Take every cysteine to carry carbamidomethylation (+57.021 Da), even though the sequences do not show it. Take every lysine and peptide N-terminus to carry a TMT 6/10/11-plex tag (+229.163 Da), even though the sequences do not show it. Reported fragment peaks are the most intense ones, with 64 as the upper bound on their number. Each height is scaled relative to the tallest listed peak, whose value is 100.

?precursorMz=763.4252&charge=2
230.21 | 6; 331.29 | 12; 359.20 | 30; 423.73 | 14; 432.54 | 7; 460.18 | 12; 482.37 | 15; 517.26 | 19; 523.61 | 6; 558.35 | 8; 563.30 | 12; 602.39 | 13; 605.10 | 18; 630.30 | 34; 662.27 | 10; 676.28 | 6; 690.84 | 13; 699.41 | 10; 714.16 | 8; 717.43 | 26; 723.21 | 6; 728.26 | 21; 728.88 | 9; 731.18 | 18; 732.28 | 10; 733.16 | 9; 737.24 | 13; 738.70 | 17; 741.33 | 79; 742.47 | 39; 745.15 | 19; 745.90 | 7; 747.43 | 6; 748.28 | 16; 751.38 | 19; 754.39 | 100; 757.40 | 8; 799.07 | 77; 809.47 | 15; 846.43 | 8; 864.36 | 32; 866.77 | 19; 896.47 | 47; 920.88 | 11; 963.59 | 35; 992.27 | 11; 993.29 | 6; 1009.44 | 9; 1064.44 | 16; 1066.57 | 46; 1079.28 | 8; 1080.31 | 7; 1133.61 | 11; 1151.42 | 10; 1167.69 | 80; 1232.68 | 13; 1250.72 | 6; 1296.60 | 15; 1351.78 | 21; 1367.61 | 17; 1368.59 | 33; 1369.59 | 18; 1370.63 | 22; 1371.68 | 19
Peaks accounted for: y5 (563.30); y6 +V (662.27); y7 +F (809.47); y8 +S (896.47); y9 +I (1009.44); y10 +G (1066.57); y11 +T (1167.69); b1 +E (359.20); b2 +T (460.18); b3 +G (517.26); b4 +I (630.30); b5 +S (717.43); b6 +F (864.36); b7 +V (963.59); b8 +T (1064.44); b10 +SV (1250.72); b11 +T (1351.78); b5-H2O (699.41); b6-H2O (846.43); b9-H2O (1133.61); b10-H2O (1232.68); a1 (331.29); a4 (602.39); prec-H2O 2+ (754.39)
Sequences that fit:
#1 ETGISFVTSVTR | 0.99
Molecular formula: C64[13C]4H113N16[15N]O22; Theoretical neutral mass: 1524.8351 Da; Error: +0.5 ppm; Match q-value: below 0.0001; Neutral mass: 1524.836 Da

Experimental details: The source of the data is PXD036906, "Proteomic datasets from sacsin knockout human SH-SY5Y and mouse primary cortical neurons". The analysed material came from Mus musculus. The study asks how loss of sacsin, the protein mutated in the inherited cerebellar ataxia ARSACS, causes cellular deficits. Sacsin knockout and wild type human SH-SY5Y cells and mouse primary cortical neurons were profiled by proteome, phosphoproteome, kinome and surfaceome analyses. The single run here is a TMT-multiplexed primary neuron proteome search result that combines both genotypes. Lysates acetone precipitated, reduced, alkylated, trypsin digested, TMT labelled and mixed, high pH reversed-phase fractionated into 24 concatenated fractions; nanoLC C18 on Orbitrap Fusion Lumos in SPS-MS3 mode. Digestion protease: trypsin. MS/MS fragmentation: CID. The fragment scans are low resolution (about ±0.5 m/z).